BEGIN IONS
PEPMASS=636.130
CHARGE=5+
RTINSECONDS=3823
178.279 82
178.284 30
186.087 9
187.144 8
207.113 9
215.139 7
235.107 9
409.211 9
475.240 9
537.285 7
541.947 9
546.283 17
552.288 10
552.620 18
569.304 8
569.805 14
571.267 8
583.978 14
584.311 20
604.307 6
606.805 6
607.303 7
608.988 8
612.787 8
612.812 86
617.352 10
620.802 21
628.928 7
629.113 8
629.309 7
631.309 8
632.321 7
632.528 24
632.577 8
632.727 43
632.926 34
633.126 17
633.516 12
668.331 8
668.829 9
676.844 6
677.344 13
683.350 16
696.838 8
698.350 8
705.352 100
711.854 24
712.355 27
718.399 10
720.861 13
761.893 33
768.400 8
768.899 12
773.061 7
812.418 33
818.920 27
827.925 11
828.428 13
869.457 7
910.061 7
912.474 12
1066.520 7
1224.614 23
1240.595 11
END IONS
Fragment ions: {"internal GQ": 186.087, "internal LT-CO": 187.144, "a2": 207.113, "internal LT": 215.139, "b2": 235.107, "y14+++": 541.947, "b10++": 571.267, "y10++": 612.812, "y5": 617.352, "b11++": 620.802, "p-H2O^5": 632.528, "p-NH3^5": 632.727, "p-NH3^5 isotope": 632.926, "p-NH3^5 2nd isotope": 633.126, "b12-NH3++": 668.829, "y11++": 676.844, "b12++": 677.344, "y12-NH3++": 696.838, "y12++": 705.352, "b13-H2O++": 711.854, "b13-H2O++ isotope": 712.355, "y6": 718.399, "b13++": 720.861, "y13++": 761.893, "b14-H2O++": 768.400, "b14-H2O++ isotope": 768.899, "y14++": 812.418, "b15-H2O++": 818.920, "b15++": 827.925, "b15++ isotope": 828.428, "y16++": 912.474, "y10": 1224.614, "b11": 1240.595}
Shortlist:
  FSNLVAQHEDVISLTIGQPDFFTPHHVK	0.90
PTMs: none | Monoisotopic mass: 3175.6091 Da | Matched intensity: 64% | Bond coverage: 12 of 27 | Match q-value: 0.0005 | From protein: Probable N-acetyl-LL-diaminopimelate aminotransferase (dapX, P16524) | Position in protein: 20-47 | Taxon: Bacillus subtilis | Precursor neutral mass: 3175.614 Da

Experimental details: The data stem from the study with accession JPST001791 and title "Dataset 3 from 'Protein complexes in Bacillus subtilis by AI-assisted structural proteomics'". Sample species: Bacillus subtilis subsp. subtilis str. 168. In-cell crosslinking mass spectrometry with the cleavable crosslinker DSSO was used to map protein-protein interactions in Bacillus subtilis. For this dataset the soluble proteome of crosslinked cells was separated by protein size exclusion chromatography into pools, each digested, with crosslinked peptides enriched and fractionated by cation exchange and peptide size exclusion chromatography before LC-MS; results were used to validate AlphaFold-Multimer models. Experimental condition: strain: 168; material: cells, soluble proteome; treatment: in-cell crosslinking with DSSO; extract: crosslinked peptides enriched by cation exchange and size exclusion chromatography. The digestion used trypsin. Spectra were acquired on Orbitrap Fusion Lumos.